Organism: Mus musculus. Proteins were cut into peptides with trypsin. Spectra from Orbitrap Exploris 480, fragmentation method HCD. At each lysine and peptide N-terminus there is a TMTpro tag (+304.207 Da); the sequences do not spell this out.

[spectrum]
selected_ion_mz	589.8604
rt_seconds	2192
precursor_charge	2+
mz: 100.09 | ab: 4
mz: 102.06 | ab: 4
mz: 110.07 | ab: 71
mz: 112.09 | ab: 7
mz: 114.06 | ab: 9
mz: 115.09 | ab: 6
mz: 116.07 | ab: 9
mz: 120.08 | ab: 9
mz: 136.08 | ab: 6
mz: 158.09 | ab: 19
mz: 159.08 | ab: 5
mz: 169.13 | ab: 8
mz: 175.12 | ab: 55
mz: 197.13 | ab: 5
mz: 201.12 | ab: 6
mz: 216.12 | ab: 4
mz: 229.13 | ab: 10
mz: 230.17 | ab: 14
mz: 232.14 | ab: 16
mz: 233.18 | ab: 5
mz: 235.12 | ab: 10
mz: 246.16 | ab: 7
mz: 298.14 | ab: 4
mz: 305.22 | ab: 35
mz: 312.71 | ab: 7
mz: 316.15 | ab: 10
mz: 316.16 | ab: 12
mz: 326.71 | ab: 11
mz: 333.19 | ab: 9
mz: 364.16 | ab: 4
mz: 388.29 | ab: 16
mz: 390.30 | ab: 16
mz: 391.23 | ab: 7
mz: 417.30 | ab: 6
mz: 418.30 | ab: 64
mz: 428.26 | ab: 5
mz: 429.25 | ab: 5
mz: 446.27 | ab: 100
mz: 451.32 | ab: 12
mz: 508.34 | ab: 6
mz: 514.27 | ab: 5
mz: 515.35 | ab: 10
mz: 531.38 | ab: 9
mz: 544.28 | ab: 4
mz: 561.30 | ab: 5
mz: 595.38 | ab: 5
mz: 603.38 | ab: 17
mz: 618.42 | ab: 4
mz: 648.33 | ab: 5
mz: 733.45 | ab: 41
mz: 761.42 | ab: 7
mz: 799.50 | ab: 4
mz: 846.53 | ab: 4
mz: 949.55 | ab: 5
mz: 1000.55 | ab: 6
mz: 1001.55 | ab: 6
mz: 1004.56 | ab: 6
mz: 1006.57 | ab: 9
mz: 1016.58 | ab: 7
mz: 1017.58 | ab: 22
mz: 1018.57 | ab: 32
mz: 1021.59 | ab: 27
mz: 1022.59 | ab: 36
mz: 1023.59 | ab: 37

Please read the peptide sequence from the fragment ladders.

Precursor neutral mass is 1177.706 Da (m/z 589.8604, charge state 2+).

From the C-terminus, the y series, with water plus one proton (19.018) as its origin:
y1 175.12: +156.10 = R
y2 246.16: +71.04 = A
y3 333.19: +87.03 = S
y4 446.27: +113.08 = L/I
y5 561.30: +115.03 = D
y6 648.33: +87.03 = S
y7 761.42: +113.09 = L/I
Gap from the last y ion to MH+: 417.29 = L/I with the terminal +304.21

For the b series, read from the N-terminus and start from a proton (1.007):
b1 418.30: +417.29 = L/I with the terminal +304.21
b2 531.38: +113.08 = L/I
b3 618.42: +87.04 = S
b4 733.45: +115.03 = D
b5 846.53: +113.08 = L/I
Remainder from the last b ion to MH+ minus water: 314.17 = a gap, not read here

The matched sequence, LLSDISAR, has a theoretical mass of 1177.699 Da. These steps cannot tell L from I.

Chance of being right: 99%
Marked peaks: 112.09 = immonium R-NH3, 158.09 = y1-NH3, 159.08 = internal-SA, 175.12 = y1, 201.12 = internal-LS, 229.13 = y2-NH3, 246.16 = y2, 298.14 = internal-LSD-H2O, 305.22 = whole tag, 316.15 = internal-LSD, 316.16 = y3-NH3, 333.19 = y3, 390.30 = a1, 418.30 = b1, 428.26 = y4-H2O, 429.25 = y4-NH3, 446.27 = y4, 531.38 = b2, 544.28 = y5-NH3, 561.30 = y5, 618.42 = b3, 648.33 = y6, 733.45 = b4, 761.42 = y7, 846.53 = b5